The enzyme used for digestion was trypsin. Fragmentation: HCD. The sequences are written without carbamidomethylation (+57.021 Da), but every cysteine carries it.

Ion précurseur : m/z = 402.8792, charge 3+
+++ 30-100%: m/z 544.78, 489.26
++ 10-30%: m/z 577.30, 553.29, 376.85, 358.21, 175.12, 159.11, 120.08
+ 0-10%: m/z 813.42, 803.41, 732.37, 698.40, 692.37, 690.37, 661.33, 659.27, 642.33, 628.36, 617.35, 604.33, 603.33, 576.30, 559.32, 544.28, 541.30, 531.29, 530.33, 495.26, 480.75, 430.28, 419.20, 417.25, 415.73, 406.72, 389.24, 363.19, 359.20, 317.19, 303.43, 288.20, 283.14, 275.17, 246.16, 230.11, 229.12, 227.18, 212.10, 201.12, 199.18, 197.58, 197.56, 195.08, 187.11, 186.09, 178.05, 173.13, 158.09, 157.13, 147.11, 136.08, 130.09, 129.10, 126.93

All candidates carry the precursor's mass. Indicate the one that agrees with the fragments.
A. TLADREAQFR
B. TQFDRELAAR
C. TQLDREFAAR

It is B, TQFDRELAAR.

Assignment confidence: 0.99
Ion assignments:
| m/z | ion |
|---|---|
| 489.26 | y8²⁺ |
| 544.78 | y9-NH3²⁺ |
| 553.29 | y9²⁺ |
| 358.21 | y6²⁺ |
| 120.08 | F immonium |
| 175.12 | y1 |
| 415.73 | y7²⁺ |
| 317.19 | y3 |
| 230.11 | b2 |
| 430.28 | y4 |
| 559.32 | y5 |
| 480.75 | y8-NH3²⁺ |
| 158.09 | y1-NH3 |
| 813.42 | y7-NH3 |
| 212.10 | b2-H2O |
| 541.30 | y5-H2O |
| 698.40 | y6-NH3 |
| 246.16 | y2 |
| 406.72 | y7-H2O²⁺ |
| 419.20 | internal FDR |